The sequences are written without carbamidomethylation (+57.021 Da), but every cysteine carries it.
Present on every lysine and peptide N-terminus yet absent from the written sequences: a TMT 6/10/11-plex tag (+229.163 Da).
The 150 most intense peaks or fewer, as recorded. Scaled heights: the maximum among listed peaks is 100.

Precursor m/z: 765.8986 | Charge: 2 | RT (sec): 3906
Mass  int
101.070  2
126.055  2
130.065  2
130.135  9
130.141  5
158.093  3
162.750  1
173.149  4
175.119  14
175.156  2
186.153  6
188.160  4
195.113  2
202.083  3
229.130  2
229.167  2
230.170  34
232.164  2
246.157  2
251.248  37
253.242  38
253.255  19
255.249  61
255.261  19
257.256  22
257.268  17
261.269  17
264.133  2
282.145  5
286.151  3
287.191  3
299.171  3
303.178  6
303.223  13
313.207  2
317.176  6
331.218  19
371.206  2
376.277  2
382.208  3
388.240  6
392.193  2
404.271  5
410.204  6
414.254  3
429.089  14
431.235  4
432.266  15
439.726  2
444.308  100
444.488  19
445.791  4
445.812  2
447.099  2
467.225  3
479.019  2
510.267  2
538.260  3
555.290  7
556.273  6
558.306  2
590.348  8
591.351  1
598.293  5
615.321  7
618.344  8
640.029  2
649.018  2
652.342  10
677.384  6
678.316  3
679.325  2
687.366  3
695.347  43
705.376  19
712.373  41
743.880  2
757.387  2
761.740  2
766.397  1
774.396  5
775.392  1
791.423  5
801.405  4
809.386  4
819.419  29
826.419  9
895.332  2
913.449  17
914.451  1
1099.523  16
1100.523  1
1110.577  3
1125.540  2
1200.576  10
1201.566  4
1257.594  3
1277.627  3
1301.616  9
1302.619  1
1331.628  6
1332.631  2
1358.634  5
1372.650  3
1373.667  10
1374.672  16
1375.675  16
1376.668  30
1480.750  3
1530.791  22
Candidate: TTWSNPPSQGAR (near certain, 99%)
Monoisotopic mass: 1529.7789 Da
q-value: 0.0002
Stretches of unproven order: P7-S8
Labelled peaks: immonium Q at 101.070; reporter ion at 130.135; reporter ion at 130.141; y1-NH3 at 158.093; y1 at 175.119; y2-NH3 at 229.130; intact tag at 230.170; y2 at 246.157; PPS-H2O internal at 264.133; PPS internal at 282.145; y3-NH3 at 286.151; y3 at 303.178; a1 at 303.223; b1 at 331.218; a2 at 404.271; PPSQ internal at 410.204; b2-H2O at 414.254; y4 at 431.235; b2 at 432.266; PPSQG internal at 467.225; PPSQGA internal at 538.260; a3 at 590.348; a3+i at 591.351; y6-NH3 at 598.293; y6 at 615.321; b3 at 618.344; a4 at 677.384; b4-H2O at 687.366; y7-NH3 at 695.347; b4 at 705.376; y7 at 712.373; prec-NH3²⁺ at 757.387; a5 at 791.423; b5-H2O at 801.405; y8-NH3 at 809.386; b5 at 819.419; y8 at 826.419; y9 at 913.449; y9+i at 914.451; y10 at 1099.523; y10+i at 1100.523; y11 at 1200.576; prec at 1530.791

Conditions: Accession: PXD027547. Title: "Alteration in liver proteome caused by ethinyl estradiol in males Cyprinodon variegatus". Species: Cyprinodon variegatus. Digest: trypsin. Note that the instrument was LTQ Orbitrap Elite.